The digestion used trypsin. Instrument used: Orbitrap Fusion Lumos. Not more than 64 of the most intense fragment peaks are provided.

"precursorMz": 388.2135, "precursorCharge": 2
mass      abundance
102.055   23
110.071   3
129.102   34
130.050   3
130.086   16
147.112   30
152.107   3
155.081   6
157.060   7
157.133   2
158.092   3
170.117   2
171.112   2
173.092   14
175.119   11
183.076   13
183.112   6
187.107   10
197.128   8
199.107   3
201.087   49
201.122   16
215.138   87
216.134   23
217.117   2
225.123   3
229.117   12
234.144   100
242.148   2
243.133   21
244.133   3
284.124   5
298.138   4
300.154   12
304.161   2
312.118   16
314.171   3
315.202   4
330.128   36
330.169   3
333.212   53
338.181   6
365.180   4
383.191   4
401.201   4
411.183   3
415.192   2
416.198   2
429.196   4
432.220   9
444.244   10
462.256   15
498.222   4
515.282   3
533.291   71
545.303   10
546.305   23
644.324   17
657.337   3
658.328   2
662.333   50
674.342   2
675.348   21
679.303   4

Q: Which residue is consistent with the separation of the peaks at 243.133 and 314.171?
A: Observed difference: 71.038. Matching residue: alanine (A). Residue mass: 71.037.

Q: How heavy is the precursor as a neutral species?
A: Multiplying (m/z − 1.00728) by 2 gives a neutral mass of 774.412 Da.

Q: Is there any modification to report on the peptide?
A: No, there is none to report.

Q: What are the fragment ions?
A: 147.112 = y1+, 234.144 = y2+, 333.212 = y3+, 462.256 = y4+, 533.291 = y5+, 662.333 = y6+, 243.133 = b2+, 314.171 = b3+, 129.102 = y1-H2O+, 130.086 = y1-NH3+, 216.134 = y2-H2O+, 217.117 = y2-NH3+, 315.202 = y3-H2O+, 444.244 = y4-H2O+, 515.282 = y5-H2O+, 644.324 = y6-H2O+, 225.123 = b2-H2O+, 215.138 = a2+, 173.092 = EA-CO internal, 183.076 = EA-H2O internal, 187.107 = VS internal, 201.087 = EA internal, 201.122 = EV-CO internal, 229.117 = EV internal, 300.154 = AEV internal, 312.118 = EAE-H2O internal, 330.128 = EAE internal, 429.196 = EAEV internal, 102.055 = immonium E

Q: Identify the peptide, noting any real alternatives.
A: LEAEVSK, secure, 99%